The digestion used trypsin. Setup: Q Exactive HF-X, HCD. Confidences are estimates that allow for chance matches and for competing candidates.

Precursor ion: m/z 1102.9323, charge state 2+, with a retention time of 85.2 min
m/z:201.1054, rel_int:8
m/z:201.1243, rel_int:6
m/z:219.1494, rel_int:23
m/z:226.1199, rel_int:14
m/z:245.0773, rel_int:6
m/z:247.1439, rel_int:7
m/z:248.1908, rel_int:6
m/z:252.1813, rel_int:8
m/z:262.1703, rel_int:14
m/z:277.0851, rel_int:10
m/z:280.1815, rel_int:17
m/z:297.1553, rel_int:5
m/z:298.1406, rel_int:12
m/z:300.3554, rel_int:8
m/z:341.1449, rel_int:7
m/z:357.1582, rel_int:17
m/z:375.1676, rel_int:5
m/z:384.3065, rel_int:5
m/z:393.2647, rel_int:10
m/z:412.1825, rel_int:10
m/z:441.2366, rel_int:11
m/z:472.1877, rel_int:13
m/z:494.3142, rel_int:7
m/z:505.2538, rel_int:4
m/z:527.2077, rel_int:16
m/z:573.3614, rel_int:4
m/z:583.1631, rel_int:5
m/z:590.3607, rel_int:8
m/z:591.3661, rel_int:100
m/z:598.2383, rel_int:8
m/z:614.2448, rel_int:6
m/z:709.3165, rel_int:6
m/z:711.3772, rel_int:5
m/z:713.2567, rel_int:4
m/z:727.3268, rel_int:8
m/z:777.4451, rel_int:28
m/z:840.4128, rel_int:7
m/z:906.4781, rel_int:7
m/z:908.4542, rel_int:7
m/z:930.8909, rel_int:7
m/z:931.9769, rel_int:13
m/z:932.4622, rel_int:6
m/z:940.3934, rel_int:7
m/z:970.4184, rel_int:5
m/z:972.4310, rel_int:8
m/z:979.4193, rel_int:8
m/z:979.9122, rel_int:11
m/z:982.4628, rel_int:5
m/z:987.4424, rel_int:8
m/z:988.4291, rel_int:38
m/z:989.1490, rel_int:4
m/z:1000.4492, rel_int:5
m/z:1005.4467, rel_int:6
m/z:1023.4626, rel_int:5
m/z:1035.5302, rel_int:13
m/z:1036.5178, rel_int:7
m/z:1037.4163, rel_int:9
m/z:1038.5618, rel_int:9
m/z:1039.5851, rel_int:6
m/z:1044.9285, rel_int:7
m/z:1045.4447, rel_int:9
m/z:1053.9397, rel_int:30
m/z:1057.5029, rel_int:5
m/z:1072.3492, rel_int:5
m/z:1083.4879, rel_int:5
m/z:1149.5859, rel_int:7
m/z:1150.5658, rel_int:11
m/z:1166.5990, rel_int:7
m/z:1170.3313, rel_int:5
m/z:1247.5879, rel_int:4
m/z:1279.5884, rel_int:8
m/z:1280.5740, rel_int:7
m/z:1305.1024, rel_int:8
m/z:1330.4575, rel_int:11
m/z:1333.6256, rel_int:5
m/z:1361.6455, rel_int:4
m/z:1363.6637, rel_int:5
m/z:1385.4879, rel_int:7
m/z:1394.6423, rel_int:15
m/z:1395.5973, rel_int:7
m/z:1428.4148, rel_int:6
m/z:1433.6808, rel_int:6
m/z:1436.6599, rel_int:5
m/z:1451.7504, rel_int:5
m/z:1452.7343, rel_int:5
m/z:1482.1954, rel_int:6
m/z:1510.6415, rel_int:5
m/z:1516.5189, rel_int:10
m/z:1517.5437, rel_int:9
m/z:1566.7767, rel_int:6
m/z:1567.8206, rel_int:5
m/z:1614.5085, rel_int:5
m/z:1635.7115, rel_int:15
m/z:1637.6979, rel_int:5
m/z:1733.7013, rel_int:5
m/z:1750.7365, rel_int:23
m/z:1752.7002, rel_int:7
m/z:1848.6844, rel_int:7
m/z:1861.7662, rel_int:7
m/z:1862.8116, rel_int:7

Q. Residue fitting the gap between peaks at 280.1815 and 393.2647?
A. The gap amounts to 113.0832; the matching residue is leucine or isoleucine (L/I) at residue mass 113.0841.

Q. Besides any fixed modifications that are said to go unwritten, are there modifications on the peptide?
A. Yep: phosphorylation on S6 and a SILAC label on K18.

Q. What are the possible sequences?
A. MPQDGS[+79.9663]DDEDEEWPTLEK[+4.0251] (high, 99%)

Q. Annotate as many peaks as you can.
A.
280.1815: y2 +EK[+4.0251]
393.2647: y3 +L
494.3142: y4 +T
591.3661: y5 +P
777.4451: y6 +W
906.4781: y7 +E
1035.5302: y8 +E
1150.5658: y9 +D
1279.5884: y10 +E
1394.6423: y11 +D
1733.7013: y14 +GS[+79.9663]D
1848.6844: y15 +D
1037.4163: y17^2 +PQ
357.1582: b3 +MPQ
472.1877: b4 +D
1170.3313: b10
1428.4148: b12 +EE
1614.5085: b13 +W
262.1703: y2-H2O
573.3614: y5-H2O
1635.7115: y14-H3PO4
1750.7365: y15-H3PO4
988.4291: y17-H3PO4^2
598.2383: b6-H3PO4
713.2567: b7-H3PO4
1072.3492: b10-H3PO4
1330.4575: b12-H3PO4
1516.5189: b13-H3PO4
201.1054: a2
1053.9397: prec-H3PO4^2
226.1199: internal-PQ
245.0773: internal-DE
341.1449: internal-PQD
441.2366: internal-PTLE

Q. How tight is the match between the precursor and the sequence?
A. Error +2.6 ppm vs. calculated m/z 1102.9294.

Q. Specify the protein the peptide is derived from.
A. Bystin (BYSL, Q13895), residues 93 to 110.

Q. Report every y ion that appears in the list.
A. y2, y3, y4, y5, y6, y7, y8, y9, y10, y11, y14, y15 and y17.

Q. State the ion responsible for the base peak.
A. It is y5 at m/z 591.3661: the last 5 residues (PTLEK), charge 1+.